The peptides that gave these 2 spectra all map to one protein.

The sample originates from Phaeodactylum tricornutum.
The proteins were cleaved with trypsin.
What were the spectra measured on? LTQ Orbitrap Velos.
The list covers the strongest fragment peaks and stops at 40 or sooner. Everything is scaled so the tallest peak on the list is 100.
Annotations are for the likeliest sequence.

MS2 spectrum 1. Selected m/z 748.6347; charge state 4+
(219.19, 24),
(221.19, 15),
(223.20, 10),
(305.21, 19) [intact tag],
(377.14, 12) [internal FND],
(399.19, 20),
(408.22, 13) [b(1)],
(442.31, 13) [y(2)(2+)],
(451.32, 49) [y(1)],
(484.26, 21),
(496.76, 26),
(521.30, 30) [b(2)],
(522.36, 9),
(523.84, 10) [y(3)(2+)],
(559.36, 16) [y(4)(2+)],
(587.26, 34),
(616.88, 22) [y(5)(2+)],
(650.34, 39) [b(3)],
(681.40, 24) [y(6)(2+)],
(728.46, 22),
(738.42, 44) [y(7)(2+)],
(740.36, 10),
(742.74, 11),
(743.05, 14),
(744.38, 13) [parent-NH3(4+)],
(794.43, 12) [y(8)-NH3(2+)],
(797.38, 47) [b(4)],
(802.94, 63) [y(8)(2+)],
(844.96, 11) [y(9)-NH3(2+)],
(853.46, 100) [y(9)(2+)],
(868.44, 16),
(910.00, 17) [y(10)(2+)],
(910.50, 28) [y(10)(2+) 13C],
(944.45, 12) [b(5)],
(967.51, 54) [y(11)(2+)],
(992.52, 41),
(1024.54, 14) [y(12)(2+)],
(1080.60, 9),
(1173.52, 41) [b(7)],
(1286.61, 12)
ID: [+304.2054]-CIEM[+15.9949]FNDLTENEDAYK[+304.2054]K[+304.2054] - very strong

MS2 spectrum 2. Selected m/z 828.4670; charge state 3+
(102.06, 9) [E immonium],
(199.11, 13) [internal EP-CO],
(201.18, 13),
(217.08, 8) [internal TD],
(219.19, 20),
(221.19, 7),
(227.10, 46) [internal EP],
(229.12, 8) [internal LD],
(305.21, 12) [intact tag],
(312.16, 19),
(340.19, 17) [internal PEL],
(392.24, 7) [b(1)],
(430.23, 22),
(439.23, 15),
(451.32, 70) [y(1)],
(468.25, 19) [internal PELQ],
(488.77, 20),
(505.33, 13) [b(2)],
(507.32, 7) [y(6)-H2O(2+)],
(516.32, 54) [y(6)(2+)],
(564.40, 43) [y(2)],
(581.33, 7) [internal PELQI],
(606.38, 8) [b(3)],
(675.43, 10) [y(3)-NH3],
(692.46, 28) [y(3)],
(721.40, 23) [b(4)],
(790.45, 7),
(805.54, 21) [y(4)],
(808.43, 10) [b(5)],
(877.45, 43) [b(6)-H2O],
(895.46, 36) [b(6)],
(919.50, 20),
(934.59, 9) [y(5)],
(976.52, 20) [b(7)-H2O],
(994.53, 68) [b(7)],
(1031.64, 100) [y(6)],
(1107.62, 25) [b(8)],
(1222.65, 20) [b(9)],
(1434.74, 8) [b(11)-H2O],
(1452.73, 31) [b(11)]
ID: [+304.2054]-SLTDSSVLDTEPELQIK[+304.2054] - very strong

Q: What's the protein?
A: Heat shock protein 90 (Q5DK78).

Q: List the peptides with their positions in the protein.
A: SLTDSSVLDTEPELQIK (28-44), CIEMFNDLTENEDAYKK (374-390).

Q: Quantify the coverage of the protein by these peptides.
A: That is 34 of 571 residues, so 6%.